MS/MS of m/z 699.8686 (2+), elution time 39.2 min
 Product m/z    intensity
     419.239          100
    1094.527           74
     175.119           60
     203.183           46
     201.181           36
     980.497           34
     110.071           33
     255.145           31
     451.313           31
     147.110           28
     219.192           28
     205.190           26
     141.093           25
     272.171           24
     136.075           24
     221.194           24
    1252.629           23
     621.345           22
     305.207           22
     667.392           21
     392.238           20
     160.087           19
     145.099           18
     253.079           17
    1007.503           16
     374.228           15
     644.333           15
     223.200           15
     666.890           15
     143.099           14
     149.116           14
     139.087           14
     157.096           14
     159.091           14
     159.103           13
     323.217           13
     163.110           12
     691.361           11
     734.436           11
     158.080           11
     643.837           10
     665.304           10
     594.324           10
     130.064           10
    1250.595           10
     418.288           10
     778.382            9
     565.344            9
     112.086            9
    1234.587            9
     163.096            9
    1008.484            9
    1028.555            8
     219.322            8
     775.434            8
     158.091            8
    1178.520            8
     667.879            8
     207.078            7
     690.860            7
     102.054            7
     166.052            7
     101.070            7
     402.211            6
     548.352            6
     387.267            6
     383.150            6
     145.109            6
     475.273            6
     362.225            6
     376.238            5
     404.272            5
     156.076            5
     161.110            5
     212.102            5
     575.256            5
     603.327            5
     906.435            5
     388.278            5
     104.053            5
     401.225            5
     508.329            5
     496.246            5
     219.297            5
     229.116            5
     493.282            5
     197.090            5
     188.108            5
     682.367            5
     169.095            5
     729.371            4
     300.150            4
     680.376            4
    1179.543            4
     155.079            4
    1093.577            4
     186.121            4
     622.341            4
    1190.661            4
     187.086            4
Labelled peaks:
101.07: Q immonium
104.05: M immonium
112.09: R-NH3 immonium
158.09: y1-NH3
175.12: y1
255.15: y2-NH3
272.17: y2
392.24: b1
401.23: y3-H2O
402.21: y3-NH3
419.24: y3
475.27: b2-H2O
493.28: b2
603.33: b3-H2O
621.35: b3
665.30: y5
690.86: precursor-H2O++
691.36: precursor-NH3++
734.44: b4
778.38: y6
906.44: y7
980.50: b6
1007.50: y8
Sequence: (+304.21)-STQIMDFPR, probability 99%
Modifications: an iTRAQ 8-plex tag on the N-terminus; Chemical formula: C54[13C]7H99N16[15N]O18S; Monoisotopic mass: 1397.7280 Da; Mass error: -3.8 ppm; Backbone bonds with an ion: 7 of 8; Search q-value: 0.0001; Peptide ends: one end was not made by the enzyme; Residues the ladder does not order: M5-D6

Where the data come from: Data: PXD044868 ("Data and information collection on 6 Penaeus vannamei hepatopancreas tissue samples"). The sample derives from Penaeus vannamei. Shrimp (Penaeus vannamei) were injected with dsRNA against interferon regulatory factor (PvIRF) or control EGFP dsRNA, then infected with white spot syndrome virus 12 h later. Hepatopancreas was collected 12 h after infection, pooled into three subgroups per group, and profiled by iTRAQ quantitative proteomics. Conditions of this sample: material: hepatopancreas; treatment: white spot syndrome virus infection; time: 12 h post infection. Proteins were digested with trypsin. Instrument = Q Exactive HF.